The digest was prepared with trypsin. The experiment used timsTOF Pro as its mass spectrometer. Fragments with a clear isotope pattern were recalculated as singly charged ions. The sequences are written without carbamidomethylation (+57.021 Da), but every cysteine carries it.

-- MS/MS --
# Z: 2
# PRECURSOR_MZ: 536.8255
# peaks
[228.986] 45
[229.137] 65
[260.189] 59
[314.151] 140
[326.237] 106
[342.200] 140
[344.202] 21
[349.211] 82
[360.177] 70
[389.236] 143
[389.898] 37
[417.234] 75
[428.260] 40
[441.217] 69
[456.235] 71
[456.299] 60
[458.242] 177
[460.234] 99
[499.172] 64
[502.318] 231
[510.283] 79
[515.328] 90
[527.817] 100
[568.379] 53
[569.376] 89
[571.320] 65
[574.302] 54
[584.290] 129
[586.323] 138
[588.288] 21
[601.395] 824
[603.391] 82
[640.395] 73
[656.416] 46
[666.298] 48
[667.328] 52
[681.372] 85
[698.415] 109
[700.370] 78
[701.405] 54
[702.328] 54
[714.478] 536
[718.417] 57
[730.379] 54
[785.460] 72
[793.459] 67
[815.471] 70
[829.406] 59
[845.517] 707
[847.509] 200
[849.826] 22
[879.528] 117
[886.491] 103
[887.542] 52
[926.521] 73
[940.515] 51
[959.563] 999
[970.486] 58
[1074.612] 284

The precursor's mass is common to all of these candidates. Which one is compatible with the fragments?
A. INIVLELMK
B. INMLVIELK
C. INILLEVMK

Answer: B (INMLVIELK).

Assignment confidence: secure
Interpreted peaks: y8 = 959.56, y5 = 601.40, y7 = 845.52, y6 = 714.48, y4 = 502.32, NMLV internal = 458.24, y3 = 389.24, VIE internal = 342.20, precursor-H2O 2+ = 527.82, b8 = 926.52, b5 = 571.32, MLV internal = 344.20